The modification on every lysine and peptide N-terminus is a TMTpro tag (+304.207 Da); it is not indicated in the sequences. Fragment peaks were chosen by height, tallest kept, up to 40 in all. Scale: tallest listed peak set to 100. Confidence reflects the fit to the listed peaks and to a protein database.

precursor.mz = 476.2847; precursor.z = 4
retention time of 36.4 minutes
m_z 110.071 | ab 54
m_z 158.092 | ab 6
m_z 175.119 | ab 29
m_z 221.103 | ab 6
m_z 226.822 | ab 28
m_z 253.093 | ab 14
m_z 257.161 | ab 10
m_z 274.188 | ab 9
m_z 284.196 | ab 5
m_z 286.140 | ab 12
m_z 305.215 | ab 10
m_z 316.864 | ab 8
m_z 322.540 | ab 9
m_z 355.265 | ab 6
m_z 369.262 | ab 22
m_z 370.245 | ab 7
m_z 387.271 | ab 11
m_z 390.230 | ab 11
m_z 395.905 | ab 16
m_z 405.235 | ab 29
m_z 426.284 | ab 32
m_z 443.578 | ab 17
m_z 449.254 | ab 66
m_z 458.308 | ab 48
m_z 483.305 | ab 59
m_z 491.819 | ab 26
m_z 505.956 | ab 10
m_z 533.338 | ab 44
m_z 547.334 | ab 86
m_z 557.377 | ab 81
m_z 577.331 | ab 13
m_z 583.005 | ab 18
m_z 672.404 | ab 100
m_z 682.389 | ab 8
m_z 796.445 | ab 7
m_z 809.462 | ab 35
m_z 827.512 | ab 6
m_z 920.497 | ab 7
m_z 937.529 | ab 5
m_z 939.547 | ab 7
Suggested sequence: KNNQHDVAIVR (confidence 0.99)
Theoretical neutral mass: 1901.1092 Da
Intensity explained: 76%
Backbone bonds with an ion: 10 of 10
Residues the ladder does not order: none
Labelled peaks: 175.119 y1, 274.188 y2, 387.271 y3, 458.308 y4, 557.377 y5, 672.404 y6, 809.462 y7, 405.235 y7²⁺, 937.529 y8, 369.262 b1²⁺, 426.284 b2²⁺, 483.305 b3²⁺, 547.334 b4²⁺, 449.254 b6³⁺, 505.956 b8³⁺, 158.092 y1-NH3, 257.161 y2-NH3, 370.245 y3-NH3, 920.497 y8-NH3, 253.093 internal HD, 284.196 internal VAI, 286.140 internal DVA, 110.071 immonium H, 305.215 whole tag

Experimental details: Peptides were generated by digestion with trypsin. Source instrument: Orbitrap Fusion Lumos.